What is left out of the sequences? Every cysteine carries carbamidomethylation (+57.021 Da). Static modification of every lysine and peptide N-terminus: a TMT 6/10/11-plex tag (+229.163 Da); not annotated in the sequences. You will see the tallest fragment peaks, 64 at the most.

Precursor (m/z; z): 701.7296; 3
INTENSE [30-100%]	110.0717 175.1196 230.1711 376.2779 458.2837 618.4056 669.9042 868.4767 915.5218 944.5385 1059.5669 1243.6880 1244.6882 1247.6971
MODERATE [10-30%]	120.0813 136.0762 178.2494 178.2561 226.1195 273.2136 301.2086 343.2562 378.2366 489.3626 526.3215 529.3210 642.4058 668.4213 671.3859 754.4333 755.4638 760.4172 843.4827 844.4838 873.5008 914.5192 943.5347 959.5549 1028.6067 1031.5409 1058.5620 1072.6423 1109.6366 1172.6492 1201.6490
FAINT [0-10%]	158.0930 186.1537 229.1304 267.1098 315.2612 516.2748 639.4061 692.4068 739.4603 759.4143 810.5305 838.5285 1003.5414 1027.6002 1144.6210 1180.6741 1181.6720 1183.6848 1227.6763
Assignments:
whole tag: 230.17
b6: 868.48
y1: 376.28
y3: 618.41
immonium H: 110.07
immonium Y: 136.08
y2: 489.36
b3: 526.32
y6: 959.55
b5: 754.43
b1: 301.21
y4++: 378.24
y4: 755.46
b7: 1031.54
b9: 1201.65
a1: 273.21
immonium F: 120.08
y7: 1072.64
b4: 639.41
b8: 1144.62
a7: 1003.54
Putative peptide: APQIDNYLGFHEIK
Certainty: 99%
PTMs: only the fixed ones | Elemental formula: C92[13C]8H153N21[15N]2O26 | Theoretical neutral mass: 2102.1566 Da | Precursor mass error: +4.9 ppm | Share of listed intensity explained: 36% | Bonds covered: 12 of 13 | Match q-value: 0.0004 | Observed mass: 2102.167 Da | Stretches of unproven order: P2-Q3
Probably mixed in: LDAISNALQAR/2 at m/z 700.91, with y1 175.12, b2 458.28, b3 529.32, b4 642.41, y7 759.41, b6 843.48, b7 914.52, y9 943.53, b8 1027.60, y10 1058.56

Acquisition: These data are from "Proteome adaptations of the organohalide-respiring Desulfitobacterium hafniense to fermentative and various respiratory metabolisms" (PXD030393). Taxon: Desulfitobacterium hafniense DCB-2. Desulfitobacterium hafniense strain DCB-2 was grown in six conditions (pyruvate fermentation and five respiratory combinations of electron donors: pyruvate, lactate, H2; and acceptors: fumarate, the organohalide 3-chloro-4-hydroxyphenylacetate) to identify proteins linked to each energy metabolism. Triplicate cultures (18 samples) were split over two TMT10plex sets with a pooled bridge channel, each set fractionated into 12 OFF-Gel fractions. Conditions of this sample: strain: DCB-2; material: cells; extract: OFF-Gel peptide fraction; fraction: 04. Proteolysis: trypsin. MS2 spectra: HCD, acquired on Orbitrap Fusion Lumos.